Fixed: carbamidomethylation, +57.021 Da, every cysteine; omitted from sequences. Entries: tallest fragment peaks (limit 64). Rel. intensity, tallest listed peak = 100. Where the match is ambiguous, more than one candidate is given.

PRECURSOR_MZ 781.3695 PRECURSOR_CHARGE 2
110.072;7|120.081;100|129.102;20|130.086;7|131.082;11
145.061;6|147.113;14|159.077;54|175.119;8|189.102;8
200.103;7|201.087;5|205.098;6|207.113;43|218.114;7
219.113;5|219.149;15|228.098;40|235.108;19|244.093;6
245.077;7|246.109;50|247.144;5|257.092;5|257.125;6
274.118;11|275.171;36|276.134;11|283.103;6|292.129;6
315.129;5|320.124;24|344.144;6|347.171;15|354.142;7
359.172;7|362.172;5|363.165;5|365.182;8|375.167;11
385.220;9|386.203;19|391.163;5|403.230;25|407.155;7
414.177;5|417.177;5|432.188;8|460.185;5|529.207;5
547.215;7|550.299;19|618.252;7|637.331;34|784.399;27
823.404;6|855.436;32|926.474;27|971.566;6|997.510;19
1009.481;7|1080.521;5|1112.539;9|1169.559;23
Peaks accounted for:
mz,ion
147.11,y1 +K
275.17,y3 +GA
403.23,y4 +Q
550.30,y5 +F
637.33,y6 +S
784.40,y7 +F
855.44,y8 +A
926.47,y9 +A
997.51,y10 +A
1112.54,y11 +D
1169.56,y12 +G
159.08,b2 +TG
246.11,b3 +S
129.10,y1-H2O
130.09,y1-NH3
385.22,y4-H2O
386.20,y4-NH3
228.10,b3-H2O
375.17,b4-H2O
432.19,b5-H2O
547.22,b6-H2O
618.25,b7-H2O
131.08,a2
218.11,a3
145.06,int GS
205.10,int FG
207.11,int SF-CO
219.11,int AF
235.11,int SF
244.09,int GDA
257.13,int QGA
274.12,int GSF-H2O
276.13,int FQ
292.13,int GSF
315.13,int GDAA
320.12,int FGD
363.17,int SFQ
391.16,int FGDA
407.16,int SFGD
120.08,immonium F
Proposed sequence: TGSFGDAAAFSFQGAK - 99%
Formula: C70H100N18O23; Precursor error: +2.3 ppm; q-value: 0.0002

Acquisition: organism=Vibrio anguillarum. Protein cleavage by trypsin. MS/MS on Q Exactive, fragmentation by HCD.